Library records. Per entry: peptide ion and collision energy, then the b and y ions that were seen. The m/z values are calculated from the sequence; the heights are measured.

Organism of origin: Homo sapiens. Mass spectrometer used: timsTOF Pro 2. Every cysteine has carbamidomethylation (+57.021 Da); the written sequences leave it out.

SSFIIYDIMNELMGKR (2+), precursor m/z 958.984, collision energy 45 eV
303.214, 239 y_2
322.140, 442 b_3
360.235, 667 y_3
435.224, 1000 b_4
491.276, 152 y_4
548.308, 515 b_5
604.360, 725 y_5
711.371, 341 b_6
733.403, 232 y_6
826.398, 80 b_7
847.445, 486 y_7
939.482, 94 b_8
978.486, 406 y_8
1091.570, 275 y_9
1206.597, 268 y_10
1313.608, 72 b_11
1369.660, 645 y_11
1482.744, 246 y_12
1595.828, 72 y_13

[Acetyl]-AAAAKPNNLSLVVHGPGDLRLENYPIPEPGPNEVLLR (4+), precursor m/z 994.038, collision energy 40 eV
256.129, 106 b_3
327.166, 447 b_4
497.788, 1000 y_9^2
562.309, 862 y_10^2
596.838, 234 b_12^2
610.835, 862 y_11^2
666.357, 511 b_7
714.902, 479 b_14^2
715.904, 255 y_13^2
743.412, 617 b_15^2
743.441, 830 y_6
780.400, 170 b_8
980.516, 117 b_10
994.568, 106 y_9
1093.600, 383 b_11
1110.113, 266 y_19^2
1190.640, 649 b_23^2
1192.668, 500 b_12
1220.663, 521 y_11
1244.663, 117 y_22^2
1273.174, 245 y_23^2
1291.737, 234 b_13
1333.747, 287 y_12
1341.703, 415 y_24^2
1377.240, 542 b_26^2
1430.800, 606 y_13

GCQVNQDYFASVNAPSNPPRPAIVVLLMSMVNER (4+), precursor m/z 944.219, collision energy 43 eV
346.118, 881 b_3
418.204, 871 y_3
433.697, 644 y_7^2
445.186, 673 b_4
490.239, 634 y_8^2
517.273, 574 y_4
559.229, 99 b_5
648.313, 248 y_5
687.288, 931 b_6
702.391, 99 y_12^2
735.345, 356 y_6
802.315, 544 b_7
866.386, 564 y_7
961.539, 1000 y_17^2
965.378, 346 b_8
979.470, 267 y_8
1092.554, 109 y_9
1110.603, 683 y_20^2
1112.447, 564 b_9
1146.122, 119 y_21^2
1183.484, 555 b_10
1191.622, 129 y_10
1203.143, 356 y_22^2
1252.677, 525 y_23^2
1270.516, 99 b_11
1292.124, 257 b_24^2
1296.193, 109 y_24^2
1331.712, 109 y_25^2
1341.658, 525 b_25^2
1398.200, 475 b_26^2
1405.246, 267 y_26^2
1483.627, 139 b_13
1554.664, 257 b_14